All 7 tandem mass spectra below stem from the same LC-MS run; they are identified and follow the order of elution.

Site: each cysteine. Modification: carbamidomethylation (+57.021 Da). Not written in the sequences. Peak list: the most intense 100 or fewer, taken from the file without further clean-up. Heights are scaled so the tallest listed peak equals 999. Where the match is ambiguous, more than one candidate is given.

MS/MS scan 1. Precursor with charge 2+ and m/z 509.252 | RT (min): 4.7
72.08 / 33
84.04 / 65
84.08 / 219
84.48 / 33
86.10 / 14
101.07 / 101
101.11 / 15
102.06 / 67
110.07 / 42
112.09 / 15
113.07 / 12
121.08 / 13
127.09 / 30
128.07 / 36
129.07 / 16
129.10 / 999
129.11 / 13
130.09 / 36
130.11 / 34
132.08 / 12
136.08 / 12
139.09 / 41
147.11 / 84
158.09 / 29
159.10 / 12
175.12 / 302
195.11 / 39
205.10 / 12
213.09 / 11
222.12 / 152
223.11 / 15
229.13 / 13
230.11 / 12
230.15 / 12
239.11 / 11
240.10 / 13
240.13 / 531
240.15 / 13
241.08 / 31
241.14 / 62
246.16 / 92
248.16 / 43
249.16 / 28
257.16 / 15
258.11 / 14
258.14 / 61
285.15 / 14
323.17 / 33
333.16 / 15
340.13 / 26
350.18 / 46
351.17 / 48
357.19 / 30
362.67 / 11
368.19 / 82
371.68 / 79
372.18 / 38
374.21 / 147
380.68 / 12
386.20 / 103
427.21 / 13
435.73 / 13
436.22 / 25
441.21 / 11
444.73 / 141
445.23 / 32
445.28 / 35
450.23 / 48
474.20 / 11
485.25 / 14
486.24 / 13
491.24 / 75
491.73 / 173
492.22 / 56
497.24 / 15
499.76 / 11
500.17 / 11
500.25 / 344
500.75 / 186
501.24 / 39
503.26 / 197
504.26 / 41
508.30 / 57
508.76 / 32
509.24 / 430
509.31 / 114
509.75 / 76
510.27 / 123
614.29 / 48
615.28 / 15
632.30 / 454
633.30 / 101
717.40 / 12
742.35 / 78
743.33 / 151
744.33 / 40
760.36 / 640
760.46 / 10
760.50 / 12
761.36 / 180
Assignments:
175.12  y1 +R
246.16  y2 +A
374.21  y3 +Q
503.26  y4 +E
632.30  y5 +E
760.36  y6 +Q
380.68  y6(2+)
444.73  y7(2+) +K
258.14  b2 +EK
386.20  b3 +Q
158.09  y1-NH3
229.13  y2-NH3
357.19  y3-NH3
485.25  y4-H2O
614.29  y5-H2O
615.28  y5-NH3
742.35  y6-H2O
743.33  y6-NH3
371.68  y6-H2O(2+)
435.73  y7-H2O(2+)
240.13  b2-H2O
368.19  b3-H2O
497.24  b4-H2O
102.06  a1
230.15  a2
500.25  parent-H2O(2+)
230.11  internal QE-CO
240.10  internal QE-H2O
257.16  internal KQ
258.11  internal QE
84.04  immonium E-H2O
84.08  immonium K-NH3
101.07  immonium Q
101.11  immonium K
112.09  immonium R-NH3
241.14  b2-H2O isotope
372.18  y6-H2O(2+) isotope
445.23  y7(2+) isotope
500.75  parent-H2O(2+) isotope
504.26  y4 isotope
633.30  y5 isotope
761.36  y6 isotope
Interpretation: EKQEEQAR
Assignment confidence: confident
Next best: none close
Molecular formula: C40H68N14O17 | Neutral mass: 1016.489 Da

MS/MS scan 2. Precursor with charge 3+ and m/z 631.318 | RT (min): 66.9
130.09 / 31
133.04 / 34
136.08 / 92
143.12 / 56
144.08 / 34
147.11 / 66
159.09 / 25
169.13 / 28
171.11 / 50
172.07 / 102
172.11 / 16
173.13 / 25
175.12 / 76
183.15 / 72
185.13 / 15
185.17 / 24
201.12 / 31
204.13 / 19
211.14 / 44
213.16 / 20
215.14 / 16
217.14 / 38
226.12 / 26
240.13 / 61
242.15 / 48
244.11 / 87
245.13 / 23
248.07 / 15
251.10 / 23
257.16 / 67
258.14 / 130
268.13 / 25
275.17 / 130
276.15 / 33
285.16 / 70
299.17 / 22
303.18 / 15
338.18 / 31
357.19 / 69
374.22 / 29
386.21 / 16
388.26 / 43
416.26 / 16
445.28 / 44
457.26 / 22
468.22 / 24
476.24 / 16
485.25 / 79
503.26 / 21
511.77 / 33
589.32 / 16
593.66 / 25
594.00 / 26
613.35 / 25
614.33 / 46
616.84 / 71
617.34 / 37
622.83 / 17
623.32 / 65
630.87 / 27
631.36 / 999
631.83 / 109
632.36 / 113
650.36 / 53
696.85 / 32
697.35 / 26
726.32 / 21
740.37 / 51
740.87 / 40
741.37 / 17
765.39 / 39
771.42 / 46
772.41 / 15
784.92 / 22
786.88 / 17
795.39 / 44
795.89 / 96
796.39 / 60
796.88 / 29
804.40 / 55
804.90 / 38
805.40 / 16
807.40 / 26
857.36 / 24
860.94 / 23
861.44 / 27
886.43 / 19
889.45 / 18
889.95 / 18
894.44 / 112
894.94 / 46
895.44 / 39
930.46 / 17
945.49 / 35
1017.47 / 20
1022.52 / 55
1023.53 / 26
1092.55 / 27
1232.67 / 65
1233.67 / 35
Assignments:
175.12  y1 +R
303.18  y2 +Q
416.26  y3 +L
650.36  y5 +SF
765.39  y6 +D
894.44  y7 +E
1022.52  y8 +K
511.77  y8(2+)
1232.67  y10 +PI
616.84  y10(2+)
696.85  y11(2+) +C
740.37  y12(2+) +S
804.40  y13(2+) +Q
860.94  y14(2+) +L
889.45  y15(2+) +G
172.07  b2 +NG
285.16  b3 +L
795.39  b14(2+)
795.89  y13-NH3(2+)
268.13  b3-NH3
786.88  b14-NH3(2+)
144.08  a2
257.16  a3
299.17  internal GLQ
133.04  immonium C(cam)
617.34  y10(2+) isotope
697.35  y11(2+) isotope
740.87  y12(2+) isotope
741.37  y12(2+) 2nd isotope
796.39  y13-NH3(2+) isotope
796.88  y13-NH3(2+) 2nd isotope
804.90  y13(2+) isotope
805.40  y13(2+) 2nd isotope
861.44  y14(2+) isotope
889.95  y15(2+) isotope
895.44  y7 isotope
1023.53  y8 isotope
1233.67  y10 isotope
Interpretation: NGLQSCPIKEDSFLQR
Assignment confidence: confident
Next best: none close
Molecular formula: C80H130N24O27S | Neutral mass: 1890.932 Da

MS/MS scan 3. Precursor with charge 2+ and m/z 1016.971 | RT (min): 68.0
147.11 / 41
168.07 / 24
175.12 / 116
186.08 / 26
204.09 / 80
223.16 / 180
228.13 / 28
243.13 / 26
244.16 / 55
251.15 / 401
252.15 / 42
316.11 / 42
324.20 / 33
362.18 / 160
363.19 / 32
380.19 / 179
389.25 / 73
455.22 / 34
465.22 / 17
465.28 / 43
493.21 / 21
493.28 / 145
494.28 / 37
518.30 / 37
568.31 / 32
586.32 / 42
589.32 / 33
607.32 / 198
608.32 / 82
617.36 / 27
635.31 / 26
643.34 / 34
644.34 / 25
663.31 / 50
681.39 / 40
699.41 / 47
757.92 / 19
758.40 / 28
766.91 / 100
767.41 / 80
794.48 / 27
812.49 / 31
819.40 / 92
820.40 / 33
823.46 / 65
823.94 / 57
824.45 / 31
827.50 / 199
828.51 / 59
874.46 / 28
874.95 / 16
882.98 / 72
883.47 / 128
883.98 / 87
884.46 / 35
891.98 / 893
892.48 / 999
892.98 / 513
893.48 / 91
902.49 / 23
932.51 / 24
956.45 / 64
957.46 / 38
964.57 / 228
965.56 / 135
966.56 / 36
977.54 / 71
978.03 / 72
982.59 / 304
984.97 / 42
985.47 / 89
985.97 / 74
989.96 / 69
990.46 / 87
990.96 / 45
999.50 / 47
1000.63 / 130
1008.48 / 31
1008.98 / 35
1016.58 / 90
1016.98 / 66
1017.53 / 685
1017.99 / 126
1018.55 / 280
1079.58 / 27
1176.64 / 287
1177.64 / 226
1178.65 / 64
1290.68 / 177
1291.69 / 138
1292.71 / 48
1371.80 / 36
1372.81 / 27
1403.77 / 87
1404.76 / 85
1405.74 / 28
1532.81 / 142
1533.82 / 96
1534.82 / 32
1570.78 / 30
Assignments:
147.11  y1 +K
1570.78  y14
316.11  b3 +DAE
984.97  parent-CH4SO(2+)
985.47  parent-CH4SO(2+) isotope
985.97  parent-CH4SO(2+) 2nd isotope
Interpretation: DAEM(ox)PATEKDLAEDAPWK
Assignment confidence: fairly confident
Next best: none close
Molecular formula: C87H133N21O33S | Neutral mass: 2031.927 Da

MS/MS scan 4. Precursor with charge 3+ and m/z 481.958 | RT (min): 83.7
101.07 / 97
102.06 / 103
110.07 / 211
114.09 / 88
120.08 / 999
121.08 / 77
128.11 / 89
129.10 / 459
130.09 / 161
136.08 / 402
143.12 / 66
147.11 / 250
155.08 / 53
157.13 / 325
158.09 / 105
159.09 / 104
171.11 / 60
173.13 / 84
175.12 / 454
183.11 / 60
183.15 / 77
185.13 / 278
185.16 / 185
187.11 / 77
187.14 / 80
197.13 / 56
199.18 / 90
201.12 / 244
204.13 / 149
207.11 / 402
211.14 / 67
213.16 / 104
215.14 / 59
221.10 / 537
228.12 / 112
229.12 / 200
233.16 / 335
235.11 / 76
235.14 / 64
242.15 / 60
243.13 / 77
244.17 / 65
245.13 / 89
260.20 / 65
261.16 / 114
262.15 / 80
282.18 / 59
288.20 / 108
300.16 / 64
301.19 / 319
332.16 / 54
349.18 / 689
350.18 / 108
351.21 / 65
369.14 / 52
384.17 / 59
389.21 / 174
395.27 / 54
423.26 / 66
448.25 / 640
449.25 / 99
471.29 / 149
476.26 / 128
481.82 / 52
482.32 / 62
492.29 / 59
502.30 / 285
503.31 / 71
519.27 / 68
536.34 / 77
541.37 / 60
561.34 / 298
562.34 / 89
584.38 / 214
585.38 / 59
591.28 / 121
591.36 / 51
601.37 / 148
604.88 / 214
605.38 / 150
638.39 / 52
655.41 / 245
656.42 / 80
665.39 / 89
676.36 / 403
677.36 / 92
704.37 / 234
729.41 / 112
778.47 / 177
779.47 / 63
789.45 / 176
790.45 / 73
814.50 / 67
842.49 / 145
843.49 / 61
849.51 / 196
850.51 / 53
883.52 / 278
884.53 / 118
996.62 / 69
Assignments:
175.12  y1 +R
262.15  y2 +S
349.18  y3 +S
448.25  y4 +V
561.34  y5 +L
676.36  y6 +D
789.45  y7 +L
471.29  b4
584.38  b5 +L
655.41  b6 +A
883.52  b8 +LD
996.62  b9 +L
158.09  y1-NH3
245.13  y2-NH3
332.16  y3-NH3
638.39  b6-NH3
300.16  internal ALD
101.07  immonium Q
350.18  y3 isotope
449.25  y4 isotope
562.34  y5 isotope
585.38  b5 isotope
656.42  b6 isotope
790.45  y7 isotope
884.53  b8 isotope
Interpretation: KTLQLALDLVSSR
Assignment confidence: confident
Next best: none close
Molecular formula: C63H114N18O20 | Neutral mass: 1442.852 Da

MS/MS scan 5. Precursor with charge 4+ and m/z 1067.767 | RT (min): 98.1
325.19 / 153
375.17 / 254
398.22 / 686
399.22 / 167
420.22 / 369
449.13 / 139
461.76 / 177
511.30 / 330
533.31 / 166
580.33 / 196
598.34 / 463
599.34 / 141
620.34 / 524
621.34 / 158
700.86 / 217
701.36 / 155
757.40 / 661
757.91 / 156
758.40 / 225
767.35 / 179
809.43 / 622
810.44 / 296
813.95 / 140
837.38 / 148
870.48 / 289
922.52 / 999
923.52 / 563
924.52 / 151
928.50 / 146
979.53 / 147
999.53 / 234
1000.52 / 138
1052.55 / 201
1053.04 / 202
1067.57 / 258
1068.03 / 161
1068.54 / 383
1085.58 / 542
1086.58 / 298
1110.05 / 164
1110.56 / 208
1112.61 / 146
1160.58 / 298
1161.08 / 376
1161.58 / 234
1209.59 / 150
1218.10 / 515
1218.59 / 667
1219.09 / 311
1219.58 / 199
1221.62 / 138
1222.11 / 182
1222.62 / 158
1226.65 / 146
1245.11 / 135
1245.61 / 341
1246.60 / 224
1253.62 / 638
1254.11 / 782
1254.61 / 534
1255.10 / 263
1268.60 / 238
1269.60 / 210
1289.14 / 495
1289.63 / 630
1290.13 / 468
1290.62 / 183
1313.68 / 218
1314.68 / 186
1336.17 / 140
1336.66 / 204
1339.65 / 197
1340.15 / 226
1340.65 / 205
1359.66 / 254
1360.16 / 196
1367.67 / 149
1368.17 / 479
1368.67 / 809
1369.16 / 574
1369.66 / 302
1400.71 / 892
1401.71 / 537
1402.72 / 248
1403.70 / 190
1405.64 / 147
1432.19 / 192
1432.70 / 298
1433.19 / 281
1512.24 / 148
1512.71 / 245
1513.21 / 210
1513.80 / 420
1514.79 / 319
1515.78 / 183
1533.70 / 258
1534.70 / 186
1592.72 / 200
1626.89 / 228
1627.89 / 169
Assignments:
420.22  y4
533.31  y5 +L
620.34  y6 +S
757.40  y7 +H
870.48  y8 +L
999.53  y9 +E
1112.61  y10 +L
1226.65  y11 +N
1313.68  y12 +S
1400.71  y13 +S
700.86  y13(2+)
1513.80  y14 +I
1626.89  y15 +L
813.95  y15(2+)
928.50  y17(2+) +TQ
1052.55  y19(2+) +M(ox)T
1110.05  y20(2+) +D
1160.58  y21(2+) +T
1218.10  y22(2+) +D
1253.62  y23(2+) +A
1289.14  y24(2+) +A
1339.65  y25(2+) +T
1368.17  y26(2+) +G
1432.19  y28(2+) +GA
398.22  b3 +IHF
511.30  b4 +I
598.34  b5 +S
809.43  b7 +PN
922.52  b8 +I
461.76  b8(2+)
1085.58  b9 +Y
1245.61  b10 +C
1405.64  b11 +C
1533.70  b13 +GA
767.35  b13(2+)
1209.59  y22-NH3(2+)
1221.62  y23-CH4SO(2+)
1336.17  y26-CH4SO(2+)
1359.66  y26-NH3(2+)
580.33  b5-H2O
837.38  b15-H2O(2+)
325.19  internal PNI
449.13  internal CCGA
399.22  b3 isotope
599.34  b5 isotope
621.34  y6 isotope
701.36  y13(2+) isotope
758.40  y7 isotope
810.44  b7 isotope
923.52  b8 isotope
924.52  b8 2nd isotope
1000.52  y9 isotope
1053.04  y19(2+) isotope
1086.58  b9 isotope
1110.56  y20(2+) isotope
1161.08  y21(2+) isotope
1161.58  y21(2+) 2nd isotope
1218.59  y22(2+) isotope
1219.09  y22(2+) 2nd isotope
1219.58  y22(2+) 3rd isotope
1222.11  y23-CH4SO(2+) isotope
1222.62  y23-CH4SO(2+) 2nd isotope
1246.60  b10 isotope
1254.11  y23(2+) isotope
1254.61  y23(2+) 2nd isotope
1255.10  y23(2+) 3rd isotope
1336.66  y26-CH4SO(2+) isotope
1340.15  y25(2+) isotope
1340.65  y25(2+) 2nd isotope
1360.16  y26-NH3(2+) isotope
1368.67  y26(2+) isotope
1369.16  y26(2+) 2nd isotope
1369.66  y26(2+) 3rd isotope
1401.71  y13 isotope
1402.72  y13 2nd isotope
1432.70  y28(2+) isotope
1433.19  y28(2+) 2nd isotope
1514.79  y14 isotope
1515.78  y14 2nd isotope
1534.70  b13 isotope
1627.89  y15 isotope
Interpretation: IHFISPNIYCCGAGTAADTDM(ox)TTQLISSNLELHSLSTGR
Assignment confidence: confident
Next best: none close
Molecular formula: C180H287N51O63S3 | Neutral mass: 4267.039 Da

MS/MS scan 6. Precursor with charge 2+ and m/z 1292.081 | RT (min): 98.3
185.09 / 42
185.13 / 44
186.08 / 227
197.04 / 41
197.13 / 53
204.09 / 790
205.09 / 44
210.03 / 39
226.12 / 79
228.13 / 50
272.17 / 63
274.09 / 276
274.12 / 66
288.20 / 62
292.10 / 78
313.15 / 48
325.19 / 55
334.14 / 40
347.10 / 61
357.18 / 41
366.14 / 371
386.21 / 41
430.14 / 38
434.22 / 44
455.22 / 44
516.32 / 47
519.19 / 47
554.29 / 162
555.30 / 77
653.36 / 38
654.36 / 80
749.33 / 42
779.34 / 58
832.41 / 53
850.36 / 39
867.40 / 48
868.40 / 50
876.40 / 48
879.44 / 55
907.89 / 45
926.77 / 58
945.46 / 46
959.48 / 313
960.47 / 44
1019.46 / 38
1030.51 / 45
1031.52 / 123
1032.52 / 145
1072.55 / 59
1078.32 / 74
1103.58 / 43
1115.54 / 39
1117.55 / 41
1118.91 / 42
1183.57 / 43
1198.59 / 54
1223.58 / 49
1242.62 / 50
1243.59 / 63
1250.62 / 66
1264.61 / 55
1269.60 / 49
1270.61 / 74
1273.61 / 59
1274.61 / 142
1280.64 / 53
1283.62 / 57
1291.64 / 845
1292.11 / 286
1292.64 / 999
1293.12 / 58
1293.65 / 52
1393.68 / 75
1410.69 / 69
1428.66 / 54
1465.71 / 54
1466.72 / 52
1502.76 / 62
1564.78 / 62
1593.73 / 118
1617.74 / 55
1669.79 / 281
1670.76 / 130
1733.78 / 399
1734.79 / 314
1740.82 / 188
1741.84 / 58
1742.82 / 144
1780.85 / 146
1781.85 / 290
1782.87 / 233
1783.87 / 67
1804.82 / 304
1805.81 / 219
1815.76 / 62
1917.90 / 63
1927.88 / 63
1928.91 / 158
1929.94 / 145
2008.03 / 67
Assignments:
434.22  y3 +VCR
749.33  y5 +EW
959.48  y7 +PI
1072.55  y8 +I
1733.78  y13
867.40  y13(2+)
1804.82  y14 +A
1917.90  y15 +I
1183.57  y19(2+)
347.10  b3 +CGE
519.19  b5 +TA
779.34  b7 +FI
1669.79  y13-CH4SO
1740.82  y14-CH4SO
430.14  b4-H2O
960.47  y7 isotope
1734.79  y13 isotope
1741.84  y14-CH4SO isotope
1805.81  y14 isotope
Interpretation: CGETAFIAPQCEM(ox)IPIEWVCR
Assignment confidence: confident
Next best: none close
Molecular formula: C111H171N29O34S4 | Neutral mass: 2582.147 Da

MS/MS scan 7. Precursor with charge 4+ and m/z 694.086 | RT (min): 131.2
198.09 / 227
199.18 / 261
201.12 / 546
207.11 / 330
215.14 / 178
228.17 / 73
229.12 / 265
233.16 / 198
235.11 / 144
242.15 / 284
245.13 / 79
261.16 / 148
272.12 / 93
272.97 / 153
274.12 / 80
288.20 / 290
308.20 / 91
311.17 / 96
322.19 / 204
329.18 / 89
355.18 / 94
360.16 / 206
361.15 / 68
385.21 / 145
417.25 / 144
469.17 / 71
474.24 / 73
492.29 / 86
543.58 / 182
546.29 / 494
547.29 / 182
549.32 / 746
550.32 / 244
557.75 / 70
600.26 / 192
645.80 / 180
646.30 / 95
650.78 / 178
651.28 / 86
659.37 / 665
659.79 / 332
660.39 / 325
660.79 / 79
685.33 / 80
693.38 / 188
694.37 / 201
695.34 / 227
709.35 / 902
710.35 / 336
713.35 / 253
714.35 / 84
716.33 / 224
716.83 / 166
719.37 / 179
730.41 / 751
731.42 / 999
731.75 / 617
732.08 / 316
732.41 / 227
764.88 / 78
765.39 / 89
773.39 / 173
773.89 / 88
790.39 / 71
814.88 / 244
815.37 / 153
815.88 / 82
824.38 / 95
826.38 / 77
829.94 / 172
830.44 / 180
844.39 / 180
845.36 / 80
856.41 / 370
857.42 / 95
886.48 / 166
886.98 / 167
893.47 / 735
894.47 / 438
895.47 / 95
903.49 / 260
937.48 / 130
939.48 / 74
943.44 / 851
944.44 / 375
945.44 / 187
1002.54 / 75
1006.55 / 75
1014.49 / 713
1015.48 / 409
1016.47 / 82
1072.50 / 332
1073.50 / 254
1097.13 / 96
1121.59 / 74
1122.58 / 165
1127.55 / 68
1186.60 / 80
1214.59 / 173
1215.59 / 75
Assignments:
322.19  y2 +FR
492.29  y4 +AV
549.32  y5 +G
709.35  y6 +C
355.18  y6(2+)
856.41  y7 +F
943.44  y8 +S
1014.49  y9 +A
1127.55  y10 +L
1214.59  y11 +S
845.36  b7
659.79  b11(2+)
716.33  b12(2+) +L
719.37  y13-H2O(2+)
557.75  b10-H2O(2+)
650.78  b11-H2O(2+)
814.88  b14-H2O(2+)
815.37  b14-NH3(2+)
311.17  internal LQS-H2O
329.18  internal LQS
361.15  internal SSW
469.17  internal HDDT
474.24  internal ISSW
550.32  y5 isotope
651.28  b11-H2O(2+) isotope
710.35  y6 isotope
716.83  b12(2+) isotope
857.42  y7 isotope
944.44  y8 isotope
945.44  y8 2nd isotope
1015.48  y9 isotope
1215.59  y11 isotope
Interpretation: M(ox)KHDDTTISSWLQSLASFCGAVFR
Assignment confidence: confident
Next best: none close
Molecular formula: C121H185N33O38S2 | Neutral mass: 2772.315 Da
Probable second peptide in the scan: GAGGEDLIMLDIYAIEELR (3+), giving y2 288.20, y3 417.25, y4 546.29, b7 600.26, y5 659.37, b8 713.35, y6 730.41, y7 893.47, y8 1006.55, b11 1072.50, y9 1121.59

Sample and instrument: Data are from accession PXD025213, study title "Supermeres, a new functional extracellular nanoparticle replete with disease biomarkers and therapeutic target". The sample was sourced from Homo sapiens. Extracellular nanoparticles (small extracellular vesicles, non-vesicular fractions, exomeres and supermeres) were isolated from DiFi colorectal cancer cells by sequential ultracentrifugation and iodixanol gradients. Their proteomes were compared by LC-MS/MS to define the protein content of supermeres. The digest was prepared with trypsin. Peptides were fragmented with HCD and the spectra were recorded on Q Exactive Plus.